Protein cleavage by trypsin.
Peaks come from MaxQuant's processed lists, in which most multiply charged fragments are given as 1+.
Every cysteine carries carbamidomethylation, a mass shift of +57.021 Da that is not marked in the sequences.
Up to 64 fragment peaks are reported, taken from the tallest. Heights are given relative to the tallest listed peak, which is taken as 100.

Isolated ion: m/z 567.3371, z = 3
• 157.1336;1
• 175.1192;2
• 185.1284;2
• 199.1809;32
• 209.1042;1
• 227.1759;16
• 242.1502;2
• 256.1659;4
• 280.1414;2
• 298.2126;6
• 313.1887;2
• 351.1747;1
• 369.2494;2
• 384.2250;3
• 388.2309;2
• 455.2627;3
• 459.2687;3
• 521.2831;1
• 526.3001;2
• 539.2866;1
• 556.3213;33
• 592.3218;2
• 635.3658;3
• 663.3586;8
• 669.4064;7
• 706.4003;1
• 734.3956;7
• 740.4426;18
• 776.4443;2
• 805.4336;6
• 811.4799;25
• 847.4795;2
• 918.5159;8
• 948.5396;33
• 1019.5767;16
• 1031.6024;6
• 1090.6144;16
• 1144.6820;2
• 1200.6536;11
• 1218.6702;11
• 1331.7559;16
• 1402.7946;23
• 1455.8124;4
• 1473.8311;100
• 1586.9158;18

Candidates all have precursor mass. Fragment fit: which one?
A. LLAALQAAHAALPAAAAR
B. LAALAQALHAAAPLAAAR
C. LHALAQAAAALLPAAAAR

(A)
Compare the matched b and y ions: 20 for A, 12 for B and 11 for C.

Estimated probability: 99%
Fragment ions:
m/z 157.1336: internal LA-CO
m/z 175.1192: y1+
m/z 185.1284: internal LA
m/z 199.1809: a2+
m/z 209.1042: internal AH
m/z 227.1759: b2+
m/z 242.1502: internal LQ
m/z 256.1659: internal LAA
m/z 280.1414: internal AAH
m/z 298.2126: b3+
m/z 313.1887: internal ALQ
m/z 369.2494: b4+
m/z 384.2250: internal AALQ
m/z 388.2309: y4+
m/z 459.2687: y5+
m/z 556.3213: y6+
m/z 669.4064: y7+
m/z 740.4426: y8+
m/z 811.4799: y9+
m/z 948.5396: y10+
m/z 1019.5767: y11+
m/z 1031.6024: b11+
m/z 1090.6144: y12+
m/z 1144.6820: b12+
m/z 1218.6702: y13+
m/z 1331.7559: y14+
m/z 1402.7946: y15+
m/z 1473.8311: y16+
m/z 1586.9158: y17+